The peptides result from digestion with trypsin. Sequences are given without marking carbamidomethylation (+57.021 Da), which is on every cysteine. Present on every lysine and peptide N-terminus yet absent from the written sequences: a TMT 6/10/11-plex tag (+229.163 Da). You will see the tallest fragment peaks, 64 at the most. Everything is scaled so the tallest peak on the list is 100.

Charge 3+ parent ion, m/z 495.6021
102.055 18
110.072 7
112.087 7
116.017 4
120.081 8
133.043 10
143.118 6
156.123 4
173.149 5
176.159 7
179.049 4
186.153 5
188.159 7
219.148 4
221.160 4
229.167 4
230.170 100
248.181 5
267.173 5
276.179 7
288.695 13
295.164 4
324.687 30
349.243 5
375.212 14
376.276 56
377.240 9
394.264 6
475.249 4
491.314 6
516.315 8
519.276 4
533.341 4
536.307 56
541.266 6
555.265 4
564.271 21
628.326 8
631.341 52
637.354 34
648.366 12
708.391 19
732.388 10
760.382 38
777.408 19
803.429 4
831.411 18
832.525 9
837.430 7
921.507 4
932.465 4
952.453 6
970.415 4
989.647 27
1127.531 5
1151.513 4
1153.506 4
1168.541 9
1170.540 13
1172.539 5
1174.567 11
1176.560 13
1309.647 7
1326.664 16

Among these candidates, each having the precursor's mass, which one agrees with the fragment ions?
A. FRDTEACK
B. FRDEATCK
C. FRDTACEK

Best fit: B
Counting the matched b and y ions gives 12 for A, 14 for B and 10 for C.

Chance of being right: 0.99
Peak assignments:
376.276 → y1
536.307 → y2
637.354 → y3
708.391 → y4
837.430 → y5
952.453 → y6
377.240 → b1
533.341 → b2
267.173 → b2(2+)
648.366 → b3
324.687 → b3(2+)
777.408 → b4
475.249 → b6(2+)
555.265 → b7(2+)
519.276 → y2-NH3
516.315 → b2-NH3
631.341 → b3-NH3
760.382 → b4-NH3
831.411 → b5-NH3
932.465 → b6-NH3
349.243 → a1
102.055 → imm. E
112.087 → imm. R-NH3
120.081 → imm. F
133.043 → imm. C(cam)
230.170 → cleaved tag